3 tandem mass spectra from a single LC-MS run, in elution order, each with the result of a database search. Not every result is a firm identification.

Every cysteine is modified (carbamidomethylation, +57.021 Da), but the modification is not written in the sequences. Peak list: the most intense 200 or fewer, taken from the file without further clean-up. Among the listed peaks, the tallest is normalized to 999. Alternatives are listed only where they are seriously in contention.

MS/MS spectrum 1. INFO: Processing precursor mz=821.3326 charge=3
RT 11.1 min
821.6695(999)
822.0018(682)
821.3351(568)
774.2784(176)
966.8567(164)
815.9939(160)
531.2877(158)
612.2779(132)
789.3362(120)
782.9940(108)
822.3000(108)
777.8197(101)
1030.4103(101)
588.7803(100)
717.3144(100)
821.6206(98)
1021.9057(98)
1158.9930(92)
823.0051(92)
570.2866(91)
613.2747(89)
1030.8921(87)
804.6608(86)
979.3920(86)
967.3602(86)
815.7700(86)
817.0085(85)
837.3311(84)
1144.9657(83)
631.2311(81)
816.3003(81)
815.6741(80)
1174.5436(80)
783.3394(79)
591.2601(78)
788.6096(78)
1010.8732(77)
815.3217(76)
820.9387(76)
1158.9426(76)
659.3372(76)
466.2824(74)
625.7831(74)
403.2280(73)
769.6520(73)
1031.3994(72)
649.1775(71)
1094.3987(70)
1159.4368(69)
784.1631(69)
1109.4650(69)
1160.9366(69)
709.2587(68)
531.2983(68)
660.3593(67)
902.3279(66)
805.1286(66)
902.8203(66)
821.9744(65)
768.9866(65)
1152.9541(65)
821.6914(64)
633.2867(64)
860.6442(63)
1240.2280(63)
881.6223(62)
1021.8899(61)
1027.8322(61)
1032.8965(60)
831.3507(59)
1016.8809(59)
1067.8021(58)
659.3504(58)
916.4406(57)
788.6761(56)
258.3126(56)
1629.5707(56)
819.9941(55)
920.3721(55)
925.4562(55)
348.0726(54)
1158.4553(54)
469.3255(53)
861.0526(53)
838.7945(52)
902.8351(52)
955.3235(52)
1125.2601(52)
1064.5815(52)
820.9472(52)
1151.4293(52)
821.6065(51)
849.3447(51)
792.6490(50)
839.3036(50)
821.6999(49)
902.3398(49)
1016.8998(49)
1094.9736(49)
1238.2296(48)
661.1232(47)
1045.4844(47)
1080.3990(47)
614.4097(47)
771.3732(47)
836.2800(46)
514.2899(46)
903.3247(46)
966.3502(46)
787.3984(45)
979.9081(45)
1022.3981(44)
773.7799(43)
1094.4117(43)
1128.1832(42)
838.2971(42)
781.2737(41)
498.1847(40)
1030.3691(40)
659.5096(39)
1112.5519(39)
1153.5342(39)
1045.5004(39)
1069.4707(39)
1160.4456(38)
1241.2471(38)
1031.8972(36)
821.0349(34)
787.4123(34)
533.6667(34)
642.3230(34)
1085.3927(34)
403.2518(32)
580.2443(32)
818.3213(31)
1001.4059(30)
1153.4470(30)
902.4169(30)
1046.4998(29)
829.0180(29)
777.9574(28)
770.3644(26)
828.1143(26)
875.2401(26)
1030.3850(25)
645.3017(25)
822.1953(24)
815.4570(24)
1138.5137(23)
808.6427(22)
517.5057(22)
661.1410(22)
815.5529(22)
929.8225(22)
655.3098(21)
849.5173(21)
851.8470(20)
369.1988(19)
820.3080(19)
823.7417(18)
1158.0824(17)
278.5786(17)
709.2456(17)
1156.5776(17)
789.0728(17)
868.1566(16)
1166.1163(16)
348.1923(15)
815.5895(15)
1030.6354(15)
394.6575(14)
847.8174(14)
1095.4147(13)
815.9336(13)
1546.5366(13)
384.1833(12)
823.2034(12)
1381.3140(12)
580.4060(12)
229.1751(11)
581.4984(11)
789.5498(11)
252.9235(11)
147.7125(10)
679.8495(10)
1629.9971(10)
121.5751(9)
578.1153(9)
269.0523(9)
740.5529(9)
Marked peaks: 403.2280 [y3 +QQK]; 531.2877 [y4 +Q]; 659.3504 [y5 +Q]; 787.3984 [y6 +Q]; 916.4406 [y7 +E]; 1045.4844 [y8 +E]; 1174.5436 [y9 +E]; 979.3920 [y15 2+]; 633.2867 [b7]; 1030.3691 [b10 +T[+79.9663]DT]; 709.2587 [b13 2+ +EEE]; 1546.5366 [b14 +E]; 773.7799 [b14 2+]; 838.2971 [b15 2+ +E]; 902.3279 [b16 2+ +Q]; 966.3502 [b17 2+ +Q]; 1030.3850 [b18 2+ +Q]; 1094.4117 [b19 2+ +Q]; 1158.4553 [b20 2+ +Q]; 642.3230 [y5-NH3]; 770.3644 [y6-NH3]; 831.3507 [b9-H3PO4]; 1021.8899 [b18-NH3 2+]; 1085.3927 [b19-H2O 2+]; 1109.4650 [b20-H3PO4 2+]; 788.6761 [precursor-H3PO4 3+]; 815.3217 [precursor-H2O 3+]; 821.3351 [precursor 3+]; 821.6695 [precursor 3+ iso1]; 838.7945 [b15 2+ iso1]; 839.3036 [b15 2+ iso2]; 1022.3981 [b18-NH3 2+ iso1]
Match: SASN[+0.9840]GSKT[+79.9663]DTEEEEEQQQQQK
Estimated confidence: probable
Formula: C92H149N28O49P | Monoisotopic mass: 2460.9766 Da | Explained intensity: 27% | Bonds covered: 12 of 20

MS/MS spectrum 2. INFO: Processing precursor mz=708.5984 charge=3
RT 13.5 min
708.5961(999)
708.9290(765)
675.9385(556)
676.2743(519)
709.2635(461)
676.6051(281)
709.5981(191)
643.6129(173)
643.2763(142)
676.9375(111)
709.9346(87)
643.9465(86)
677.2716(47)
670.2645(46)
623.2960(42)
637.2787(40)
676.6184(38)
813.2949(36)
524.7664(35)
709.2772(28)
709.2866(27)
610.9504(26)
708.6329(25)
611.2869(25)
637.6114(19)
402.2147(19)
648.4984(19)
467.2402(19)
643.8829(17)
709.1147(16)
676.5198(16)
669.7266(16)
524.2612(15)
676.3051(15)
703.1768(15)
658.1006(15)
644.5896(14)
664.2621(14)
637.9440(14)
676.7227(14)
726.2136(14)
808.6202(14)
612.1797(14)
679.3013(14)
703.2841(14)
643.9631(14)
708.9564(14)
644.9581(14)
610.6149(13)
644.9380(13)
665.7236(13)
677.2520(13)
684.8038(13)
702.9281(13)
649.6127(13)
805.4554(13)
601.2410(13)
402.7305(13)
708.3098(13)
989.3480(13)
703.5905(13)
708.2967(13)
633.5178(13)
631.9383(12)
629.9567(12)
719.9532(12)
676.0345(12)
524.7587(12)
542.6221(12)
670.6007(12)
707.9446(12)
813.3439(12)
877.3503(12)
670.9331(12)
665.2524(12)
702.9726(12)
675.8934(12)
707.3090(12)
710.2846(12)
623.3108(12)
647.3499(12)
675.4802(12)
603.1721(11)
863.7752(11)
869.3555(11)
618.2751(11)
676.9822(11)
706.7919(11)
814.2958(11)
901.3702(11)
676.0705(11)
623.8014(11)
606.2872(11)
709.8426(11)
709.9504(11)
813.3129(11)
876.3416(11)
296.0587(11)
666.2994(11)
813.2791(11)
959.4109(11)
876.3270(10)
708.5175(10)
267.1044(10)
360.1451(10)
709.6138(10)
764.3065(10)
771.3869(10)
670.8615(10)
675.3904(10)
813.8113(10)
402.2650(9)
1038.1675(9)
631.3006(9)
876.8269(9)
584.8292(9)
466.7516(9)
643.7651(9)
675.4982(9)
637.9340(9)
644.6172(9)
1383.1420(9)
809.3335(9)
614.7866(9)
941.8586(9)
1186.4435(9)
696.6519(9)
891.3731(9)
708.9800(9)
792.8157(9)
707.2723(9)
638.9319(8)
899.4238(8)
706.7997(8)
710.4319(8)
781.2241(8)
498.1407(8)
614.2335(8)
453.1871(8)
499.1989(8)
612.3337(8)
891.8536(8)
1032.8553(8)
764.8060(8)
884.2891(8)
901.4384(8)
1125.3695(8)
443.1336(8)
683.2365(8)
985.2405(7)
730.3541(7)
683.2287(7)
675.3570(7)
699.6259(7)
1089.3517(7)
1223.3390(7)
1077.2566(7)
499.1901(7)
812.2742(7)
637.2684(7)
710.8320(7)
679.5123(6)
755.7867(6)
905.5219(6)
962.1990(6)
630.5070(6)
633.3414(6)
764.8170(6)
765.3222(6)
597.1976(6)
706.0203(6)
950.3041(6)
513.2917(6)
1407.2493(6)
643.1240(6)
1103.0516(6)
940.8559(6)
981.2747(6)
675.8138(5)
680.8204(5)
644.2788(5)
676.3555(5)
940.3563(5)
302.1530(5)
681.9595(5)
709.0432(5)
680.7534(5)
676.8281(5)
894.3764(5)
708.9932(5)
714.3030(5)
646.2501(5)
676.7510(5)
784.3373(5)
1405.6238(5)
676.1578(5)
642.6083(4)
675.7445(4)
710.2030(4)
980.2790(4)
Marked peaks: 499.1989 [y4]; 614.2335 [y5 +D]; 781.2241 [y6 +S[+79.9663]]; 1077.2566 [y8 +S[+79.9663]E]; 863.7752 [y13 2+]; 675.3570 [b5]; 466.7516 [b7 2+ +KE]; 524.2612 [b8 2+ +D]; 755.7867 [b11 2+ +S[+79.9663]ES[+79.9663]]; 813.2949 [b12 2+ +D]; 989.3480 [b15 2+ +GS[+79.9663]Q]; 597.1976 [y5-NH3]; 683.2365 [y6-H3PO4]; 812.2742 [y7-H3PO4]; 1223.3390 [y10-H3PO4]; 612.1797 [y10-H3PO4 2+]; 623.2960 [b10-H3PO4 2+]; 706.7919 [b11-H3PO4 2+]; 764.3065 [b12-H3PO4 2+]; 792.8157 [b13-H3PO4 2+]; 876.3270 [b14-H3PO4 2+]; 940.3563 [b15-H3PO4 2+]; 675.9385 [precursor-H3PO4 3+]; 702.9281 [precursor-NH3 3+]; 524.7587 [b8 2+ iso1]; 623.8014 [b10-H3PO4 2+ iso1]; 764.8060 [b12-H3PO4 2+ iso1]; 876.8269 [b14-H3PO4 2+ iso1]; 940.8559 [b15-H3PO4 2+ iso1]
Match: RQINYKEDS[+79.9663]ES[+79.9663]DGS[+79.9663]QK
Estimated confidence: favoured

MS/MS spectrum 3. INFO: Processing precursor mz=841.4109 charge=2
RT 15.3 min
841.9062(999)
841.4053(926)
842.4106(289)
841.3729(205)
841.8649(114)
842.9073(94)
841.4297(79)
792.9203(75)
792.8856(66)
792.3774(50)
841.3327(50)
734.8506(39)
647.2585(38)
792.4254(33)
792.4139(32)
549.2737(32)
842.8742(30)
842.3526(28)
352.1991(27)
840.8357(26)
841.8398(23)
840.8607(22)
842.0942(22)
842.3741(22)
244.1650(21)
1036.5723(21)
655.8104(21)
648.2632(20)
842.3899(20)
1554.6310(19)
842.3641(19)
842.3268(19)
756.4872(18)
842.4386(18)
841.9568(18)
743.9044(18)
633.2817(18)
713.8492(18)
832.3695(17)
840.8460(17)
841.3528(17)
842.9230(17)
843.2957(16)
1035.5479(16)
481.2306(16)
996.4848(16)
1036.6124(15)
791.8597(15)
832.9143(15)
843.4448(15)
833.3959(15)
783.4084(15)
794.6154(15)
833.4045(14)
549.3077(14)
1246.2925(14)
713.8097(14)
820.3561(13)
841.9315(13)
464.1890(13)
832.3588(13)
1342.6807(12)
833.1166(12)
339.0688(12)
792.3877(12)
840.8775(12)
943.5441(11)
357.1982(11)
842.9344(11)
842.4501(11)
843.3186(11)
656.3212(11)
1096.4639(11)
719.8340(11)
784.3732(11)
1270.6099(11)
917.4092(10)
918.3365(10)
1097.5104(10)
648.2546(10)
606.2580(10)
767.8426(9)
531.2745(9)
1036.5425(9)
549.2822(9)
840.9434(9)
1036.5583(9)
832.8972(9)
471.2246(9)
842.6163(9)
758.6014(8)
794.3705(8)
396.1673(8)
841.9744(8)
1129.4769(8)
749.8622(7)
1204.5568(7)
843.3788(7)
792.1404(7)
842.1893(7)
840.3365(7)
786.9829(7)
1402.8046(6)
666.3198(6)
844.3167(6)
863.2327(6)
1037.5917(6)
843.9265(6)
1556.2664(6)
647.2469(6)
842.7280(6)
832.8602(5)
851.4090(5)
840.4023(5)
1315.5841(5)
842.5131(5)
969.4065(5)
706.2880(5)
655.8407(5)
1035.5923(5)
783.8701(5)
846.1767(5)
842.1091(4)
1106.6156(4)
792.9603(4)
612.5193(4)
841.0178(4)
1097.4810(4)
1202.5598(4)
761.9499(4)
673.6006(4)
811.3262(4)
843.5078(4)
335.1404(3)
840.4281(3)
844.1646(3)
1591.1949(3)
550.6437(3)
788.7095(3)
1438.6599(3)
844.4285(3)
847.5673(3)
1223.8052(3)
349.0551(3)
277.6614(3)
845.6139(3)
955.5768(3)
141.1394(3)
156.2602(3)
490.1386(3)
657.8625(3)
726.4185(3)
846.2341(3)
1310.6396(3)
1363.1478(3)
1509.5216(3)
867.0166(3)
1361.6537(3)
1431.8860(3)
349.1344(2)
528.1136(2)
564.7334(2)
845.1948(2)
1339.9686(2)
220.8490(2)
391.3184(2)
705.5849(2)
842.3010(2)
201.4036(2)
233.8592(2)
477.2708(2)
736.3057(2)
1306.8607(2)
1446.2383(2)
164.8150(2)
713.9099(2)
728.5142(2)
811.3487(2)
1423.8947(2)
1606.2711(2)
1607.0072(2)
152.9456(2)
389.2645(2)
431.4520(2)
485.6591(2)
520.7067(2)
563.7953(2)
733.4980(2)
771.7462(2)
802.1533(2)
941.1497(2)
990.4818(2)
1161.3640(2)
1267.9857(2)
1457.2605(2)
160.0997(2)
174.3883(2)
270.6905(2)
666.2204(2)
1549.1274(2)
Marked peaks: 244.1650 [y2 +PK]; 1035.5479 [y9]; 1202.5598 [y10 +S[+79.9663]]; 352.1991 [b3 +LTH]; 647.2585 [b5 +QS[+79.9663]]; 969.4065 [b8 +PPQ]; 1097.4810 [b9 +Q]; 606.2580 [b10 2+ +N]; 655.8104 [b11 2+ +V]; 1438.6599 [b12 +Q]; 719.8340 [b12 2+]; 549.2737 [b5-H3PO4]; 792.4139 [precursor-H3PO4 2+]; 832.8972 [precursor-NH3 2+]; 841.4053 [precursor 2+]; 648.2632 [b5 iso1]; 833.3959 [precursor-NH3 2+ iso1]; 1036.5425 [y9 iso1]; 1036.5583 [y9 iso1]
Match: LTHQS[+79.9663]PPQQNVQPK
Estimated confidence: probable
Formula: C69H113N22O25P | Monoisotopic mass: 1680.7985 Da | Explained intensity: 26% | Bonds covered: 8 of 13 | Cleavage: one end was not made by the enzyme

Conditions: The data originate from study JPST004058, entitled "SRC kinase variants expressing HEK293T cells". Sample from Homo sapiens. Sample details: strain: HEK293T; material: cell lysate; extract: TiO2 phosphopeptide enrichment; genotype: GFP only (control). Protease for the digest: trypsin.